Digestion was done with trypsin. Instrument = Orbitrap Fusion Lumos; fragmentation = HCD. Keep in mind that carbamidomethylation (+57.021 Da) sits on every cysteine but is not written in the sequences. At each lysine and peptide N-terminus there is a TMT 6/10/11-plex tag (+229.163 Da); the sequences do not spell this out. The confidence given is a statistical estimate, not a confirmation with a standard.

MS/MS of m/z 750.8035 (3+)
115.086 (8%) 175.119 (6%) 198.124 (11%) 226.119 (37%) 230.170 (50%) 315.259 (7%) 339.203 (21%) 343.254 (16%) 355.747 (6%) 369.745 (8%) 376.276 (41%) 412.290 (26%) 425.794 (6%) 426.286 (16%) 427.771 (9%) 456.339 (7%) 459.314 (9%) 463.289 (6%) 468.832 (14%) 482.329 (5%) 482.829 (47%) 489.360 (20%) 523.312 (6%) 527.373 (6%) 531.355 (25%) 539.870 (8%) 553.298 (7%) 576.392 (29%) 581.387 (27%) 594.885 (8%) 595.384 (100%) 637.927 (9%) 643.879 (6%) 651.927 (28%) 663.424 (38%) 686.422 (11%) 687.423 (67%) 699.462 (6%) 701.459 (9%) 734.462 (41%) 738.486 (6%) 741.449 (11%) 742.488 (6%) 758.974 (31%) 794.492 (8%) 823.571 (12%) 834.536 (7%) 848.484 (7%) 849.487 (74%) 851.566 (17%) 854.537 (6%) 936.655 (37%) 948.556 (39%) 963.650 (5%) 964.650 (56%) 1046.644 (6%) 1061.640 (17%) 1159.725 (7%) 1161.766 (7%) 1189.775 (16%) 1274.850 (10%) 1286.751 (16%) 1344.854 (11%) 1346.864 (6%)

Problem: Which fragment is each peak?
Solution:
376.28 → y1
489.36 → y2
576.39 → y3
663.42 → y4
734.46 → y5
849.49 → y6
948.56 → y7
1061.64 → y8
1286.75 → y10
643.88 → y10^2
343.25 → b1
738.49 → b5
369.75 → b5^2
851.57 → b6
426.29 → b6^2
964.65 → b7
482.83 → b7^2
531.36 → b8^2
595.38 → b9^2
651.93 → b10^2
701.46 → b11^2
758.97 → b12^2
794.49 → b13^2
482.33 → b2-NH3
834.54 → b6-NH3
315.26 → a1
823.57 → a6
936.66 → a7
198.12 → internal PQ-CO
226.12 → internal PQ
339.20 → internal LPQ
553.30 → internal PQLVD
230.17 → whole tag

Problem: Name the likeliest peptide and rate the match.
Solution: LRPAAILPQLVDASSLK
Est. probability: 0.99